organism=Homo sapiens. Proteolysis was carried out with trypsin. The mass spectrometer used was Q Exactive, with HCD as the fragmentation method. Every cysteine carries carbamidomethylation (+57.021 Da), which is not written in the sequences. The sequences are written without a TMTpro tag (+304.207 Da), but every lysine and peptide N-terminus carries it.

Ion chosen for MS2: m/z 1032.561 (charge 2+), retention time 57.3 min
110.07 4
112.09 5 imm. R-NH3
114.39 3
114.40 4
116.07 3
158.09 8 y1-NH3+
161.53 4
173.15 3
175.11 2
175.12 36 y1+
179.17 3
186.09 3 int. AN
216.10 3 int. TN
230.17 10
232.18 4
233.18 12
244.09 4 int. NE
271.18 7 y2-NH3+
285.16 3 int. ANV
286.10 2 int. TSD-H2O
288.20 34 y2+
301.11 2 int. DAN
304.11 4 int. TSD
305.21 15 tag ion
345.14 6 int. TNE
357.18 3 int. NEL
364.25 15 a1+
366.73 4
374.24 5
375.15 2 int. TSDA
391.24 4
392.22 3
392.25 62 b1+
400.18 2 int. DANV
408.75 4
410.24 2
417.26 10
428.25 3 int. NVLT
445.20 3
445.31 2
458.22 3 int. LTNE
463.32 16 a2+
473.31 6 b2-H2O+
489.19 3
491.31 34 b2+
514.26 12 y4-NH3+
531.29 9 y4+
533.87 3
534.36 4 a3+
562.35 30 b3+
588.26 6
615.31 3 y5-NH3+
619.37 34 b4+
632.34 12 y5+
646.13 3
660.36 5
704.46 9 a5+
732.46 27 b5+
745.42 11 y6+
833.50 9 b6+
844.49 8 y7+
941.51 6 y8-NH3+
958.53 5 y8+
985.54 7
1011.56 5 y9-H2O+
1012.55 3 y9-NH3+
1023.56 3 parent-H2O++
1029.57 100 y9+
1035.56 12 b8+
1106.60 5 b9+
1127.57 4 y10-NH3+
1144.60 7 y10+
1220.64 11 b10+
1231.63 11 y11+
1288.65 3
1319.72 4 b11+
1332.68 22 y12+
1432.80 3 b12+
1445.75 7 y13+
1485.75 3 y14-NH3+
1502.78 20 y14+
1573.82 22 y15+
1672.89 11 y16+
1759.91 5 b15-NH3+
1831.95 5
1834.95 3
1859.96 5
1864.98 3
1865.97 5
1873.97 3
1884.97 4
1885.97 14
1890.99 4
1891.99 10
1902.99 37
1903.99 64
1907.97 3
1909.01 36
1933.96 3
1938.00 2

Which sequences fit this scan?
SVAGITSDANVLTNELR (prob. 0.99)

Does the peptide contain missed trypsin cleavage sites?
No.

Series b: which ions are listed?
b1, b2, b3, b4, b5, b6, b8, b9, b10, b11 and b12.